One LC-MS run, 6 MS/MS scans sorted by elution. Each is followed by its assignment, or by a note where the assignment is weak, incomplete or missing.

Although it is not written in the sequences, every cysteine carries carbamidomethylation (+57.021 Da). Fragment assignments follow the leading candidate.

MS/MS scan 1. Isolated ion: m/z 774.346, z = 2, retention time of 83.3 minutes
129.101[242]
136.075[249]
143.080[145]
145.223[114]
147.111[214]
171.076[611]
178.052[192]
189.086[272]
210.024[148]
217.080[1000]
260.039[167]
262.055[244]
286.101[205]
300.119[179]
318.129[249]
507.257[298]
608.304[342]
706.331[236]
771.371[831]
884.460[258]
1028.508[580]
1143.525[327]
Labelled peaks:
* 147.111 = y1 +K
* 507.257 = y4 +CTV
* 608.304 = y5 +T
* 771.371 = y6 +Y
* 884.460 = y7 +L
* 1028.508 = y9 +SG
* 1143.525 = y10 +D
* 217.080 = b2 +TD
* 318.129 = b3 +T
* 129.101 = y1-H2O
* 300.119 = b3-H2O
* 189.086 = a2
* 136.075 = immonium Y
Possible peptides:
#1 TDTSDSGLYTCTVK: 99%

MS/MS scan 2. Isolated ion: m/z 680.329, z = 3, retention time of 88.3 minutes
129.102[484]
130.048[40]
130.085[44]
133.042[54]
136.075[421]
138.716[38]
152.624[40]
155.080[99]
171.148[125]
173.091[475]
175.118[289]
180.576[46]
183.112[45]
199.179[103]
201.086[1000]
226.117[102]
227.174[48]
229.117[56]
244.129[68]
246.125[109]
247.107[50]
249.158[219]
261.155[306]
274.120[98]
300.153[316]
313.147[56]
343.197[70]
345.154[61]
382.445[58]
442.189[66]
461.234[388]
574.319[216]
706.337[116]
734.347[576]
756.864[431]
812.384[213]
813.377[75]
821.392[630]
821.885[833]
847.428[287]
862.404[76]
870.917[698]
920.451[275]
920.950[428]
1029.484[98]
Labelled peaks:
* 261.155 = y2 +NK
* 461.234 = y4 +AE
* 574.319 = y5 +I
* 734.347 = y6 +C
* 847.428 = y7 +I
* 343.197 = b3 +KVD
* 1029.484 = b9
* 129.102 = y1-H2O
* 130.085 = y1-NH3
* 244.129 = y2-NH3
* 812.384 = b7-NH3
* 133.042 = immonium C(cam)
* 136.075 = immonium Y
Possible peptides:
#1 KVDKNDEAEYICIAENK: 90%

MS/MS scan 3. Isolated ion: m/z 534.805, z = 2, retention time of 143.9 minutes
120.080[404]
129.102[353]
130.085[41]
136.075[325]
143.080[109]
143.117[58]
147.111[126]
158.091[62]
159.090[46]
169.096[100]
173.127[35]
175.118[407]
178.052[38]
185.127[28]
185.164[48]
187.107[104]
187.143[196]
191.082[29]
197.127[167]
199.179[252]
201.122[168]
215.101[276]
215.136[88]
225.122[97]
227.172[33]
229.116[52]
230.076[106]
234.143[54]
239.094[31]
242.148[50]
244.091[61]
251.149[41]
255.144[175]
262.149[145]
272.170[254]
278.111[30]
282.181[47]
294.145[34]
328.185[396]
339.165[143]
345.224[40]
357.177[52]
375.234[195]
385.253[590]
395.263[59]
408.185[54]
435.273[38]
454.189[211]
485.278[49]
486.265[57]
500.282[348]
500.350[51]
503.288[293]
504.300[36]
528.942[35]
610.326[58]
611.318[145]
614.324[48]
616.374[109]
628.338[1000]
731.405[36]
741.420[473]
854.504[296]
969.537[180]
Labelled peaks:
* 175.118 = y1 +R
* 272.170 = y2 +P
* 385.253 = y3 +L
* 500.282 = y4 +D
* 628.338 = y5 +Q
* 741.420 = y6 +I
* 854.504 = y7 +L
* 969.537 = y8 +D
* 215.101 = b2 +VD
* 328.185 = b3 +L
* 158.091 = y1-NH3
* 255.144 = y2-NH3
* 610.326 = y5-H2O
* 611.318 = y5-NH3
* 187.107 = a2
* 199.179 = LI-CO internal
* 201.122 = DL-CO internal
* 227.172 = LI internal
* 229.116 = DL internal
* 242.148 = IQ internal
* 244.091 = QD internal
* 357.177 = IQD internal
Possible peptides:
#1 VDLIQDLPR: 99%

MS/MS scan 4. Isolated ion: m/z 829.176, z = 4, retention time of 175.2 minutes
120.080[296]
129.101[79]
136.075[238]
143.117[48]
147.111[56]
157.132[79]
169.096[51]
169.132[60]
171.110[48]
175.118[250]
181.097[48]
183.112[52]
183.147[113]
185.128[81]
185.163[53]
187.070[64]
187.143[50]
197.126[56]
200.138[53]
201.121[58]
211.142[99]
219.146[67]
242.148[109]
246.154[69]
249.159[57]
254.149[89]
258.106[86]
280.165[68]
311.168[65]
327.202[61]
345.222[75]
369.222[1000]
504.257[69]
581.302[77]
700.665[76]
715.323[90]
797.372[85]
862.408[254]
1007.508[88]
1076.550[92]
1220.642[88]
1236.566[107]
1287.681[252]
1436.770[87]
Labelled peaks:
* 175.118 = y1 +R
* 369.222 = y3 +PP
* 581.302 = y5 +PD
* 797.372 = y7 +SE
* 1007.508 = y9 +PL
* 504.257 = y9²⁺
* 201.121 = b2 +VT
* 183.112 = b2-H2O
* 254.149 = b3-H2O
* 311.168 = GPGV internal
* 136.075 = immonium Y
Possible peptides:
#1 VTAVNEYGPGVPTDVPKPVLASDPLSEPDPPR: 60%

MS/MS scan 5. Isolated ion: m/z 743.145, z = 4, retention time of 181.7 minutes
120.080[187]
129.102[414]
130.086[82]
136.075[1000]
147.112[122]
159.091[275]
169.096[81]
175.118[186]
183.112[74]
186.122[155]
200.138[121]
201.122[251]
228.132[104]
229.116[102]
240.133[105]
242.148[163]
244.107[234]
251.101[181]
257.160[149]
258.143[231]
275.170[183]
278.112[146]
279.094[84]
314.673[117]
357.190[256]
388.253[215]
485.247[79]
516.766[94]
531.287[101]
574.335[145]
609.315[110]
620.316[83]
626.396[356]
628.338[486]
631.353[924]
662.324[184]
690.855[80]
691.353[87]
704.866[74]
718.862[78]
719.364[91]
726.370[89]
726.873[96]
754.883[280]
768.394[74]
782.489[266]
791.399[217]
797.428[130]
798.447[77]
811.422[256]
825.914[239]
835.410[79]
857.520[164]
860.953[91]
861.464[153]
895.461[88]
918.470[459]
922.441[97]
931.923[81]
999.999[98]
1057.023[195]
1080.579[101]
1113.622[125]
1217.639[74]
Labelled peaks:
* 147.112 = y1 +K
* 275.170 = y2 +Q
* 388.253 = y3 +L
* 574.335 = y4 +W
* 631.353 = y5 +G
* 857.520 = y7 +II
* 186.122 = b2 +GK
* 620.316 = b6
* 1080.579 = b10
* 1217.639 = b11 +H
* 690.855 = b12²⁺ +Y
* 726.370 = b13²⁺ +A
* 754.883 = b14²⁺ +G
* 811.422 = b15²⁺ +I
* 860.953 = b16²⁺ +V
* 918.470 = b17²⁺ +D
* 999.999 = b18²⁺ +Y
* 1057.023 = b19²⁺ +N
* 129.102 = y1-H2O
* 130.086 = y1-NH3
* 257.160 = y2-H2O
* 258.143 = y2-NH3
* 169.096 = b2-NH3
* 183.112 = SL-H2O internal
* 200.138 = NI-CO internal
* 201.122 = SL internal
* 228.132 = NI internal
* 242.148 = LQ internal
* 244.107 = GW internal
* 251.101 = DY-CO internal
* 278.112 = YN internal
* 279.094 = DY internal
* 357.190 = IGW internal
* 485.247 = HFSL internal
* 120.080 = immonium F
* 136.075 = immonium Y
* 159.091 = immonium W
* 691.353 = b12²⁺ isotope
* 726.873 = b13²⁺ isotope
Possible peptides:
#1 GKPEAHFSLIHYAGIVDYNIIGWLQK: 99%

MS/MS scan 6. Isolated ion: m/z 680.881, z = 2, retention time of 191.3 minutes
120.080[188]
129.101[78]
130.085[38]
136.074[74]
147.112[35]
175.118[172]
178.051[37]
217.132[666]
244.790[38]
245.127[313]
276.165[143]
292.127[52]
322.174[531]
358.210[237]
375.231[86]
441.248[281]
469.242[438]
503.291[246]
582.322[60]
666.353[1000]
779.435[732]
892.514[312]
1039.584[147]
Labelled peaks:
* 175.118 = y1 +R
* 276.165 = y2 +T
* 375.231 = y3 +V
* 503.291 = y4 +Q
* 666.353 = y5 +Y
* 779.435 = y6 +L
* 892.514 = y7 +L
* 1039.584 = y8 +F
* 322.174 = b3 +[Gln->pyro-Glu]-QLP
* 469.242 = b4 +F
* 582.322 = b5 +L
* 358.210 = y3-NH3
* 441.248 = a4
* 217.132 = PF-CO internal
* 245.127 = PF internal
* 292.127 = YQ internal
* 120.080 = immonium F
* 136.074 = immonium Y
Possible peptides:
#1 [Gln->pyro-Glu]-QLPFLLYQVTR: 99%

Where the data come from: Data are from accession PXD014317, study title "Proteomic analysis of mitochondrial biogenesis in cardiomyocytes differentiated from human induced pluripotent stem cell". Species in the dataset: Homo sapiens and Mus musculus. Recorded for this sample: material: iPSC-derived cardiomyocytes; time: day 40 of differentiation; extract: mitochondria-enriched protein extract. For digestion, trypsin was used. Which instrument? Q Exactive.